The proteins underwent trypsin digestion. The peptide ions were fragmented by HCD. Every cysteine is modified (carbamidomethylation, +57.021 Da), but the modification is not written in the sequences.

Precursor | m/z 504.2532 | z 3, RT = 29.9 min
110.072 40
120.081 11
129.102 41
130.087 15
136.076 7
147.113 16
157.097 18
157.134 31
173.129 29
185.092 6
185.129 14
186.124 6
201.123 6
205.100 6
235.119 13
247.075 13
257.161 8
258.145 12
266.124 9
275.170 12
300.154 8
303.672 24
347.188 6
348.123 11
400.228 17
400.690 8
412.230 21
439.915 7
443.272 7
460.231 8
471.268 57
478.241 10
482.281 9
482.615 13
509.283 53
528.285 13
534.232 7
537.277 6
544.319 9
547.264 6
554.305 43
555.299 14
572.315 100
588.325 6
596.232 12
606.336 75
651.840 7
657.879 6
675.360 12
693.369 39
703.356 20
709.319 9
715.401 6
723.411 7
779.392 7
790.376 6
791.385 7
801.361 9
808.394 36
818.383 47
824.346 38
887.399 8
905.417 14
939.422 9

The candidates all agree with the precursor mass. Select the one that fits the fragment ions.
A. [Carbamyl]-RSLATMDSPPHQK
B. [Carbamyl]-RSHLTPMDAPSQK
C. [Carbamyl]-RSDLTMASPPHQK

A, i.e. [Carbamyl]-RSLATMDSPPHQK.

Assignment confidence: 99%
Fragment matches:
572.315,b5
606.336,y5
471.268,b4
509.283,y4
818.383,b7
554.305,b5-H2O
129.102,y1-H2O
110.072,imm H
693.369,y6
808.394,y7
157.134,int LA-CO
173.129,int SL-CO
303.672,y5^2
412.230,y3
703.356,b6
157.097,int SP-CO
400.228,b3
147.113,y1
130.087,y1-NH3
905.417,b8
185.129,int LA
247.075,int MD
235.119,int PH
275.170,y2
258.145,y2-NH3
675.360,y6-H2O
348.123,int TMD
266.124,int HQ
544.319,a5
801.361,b7-NH3
257.161,y2-H2O
400.690,b7-H2O^2
887.399,b8-H2O
460.231,int PPHQ
443.272,a4
201.123,int SL
185.092,int SP
347.188,y6^2
547.264,y10-H2O^2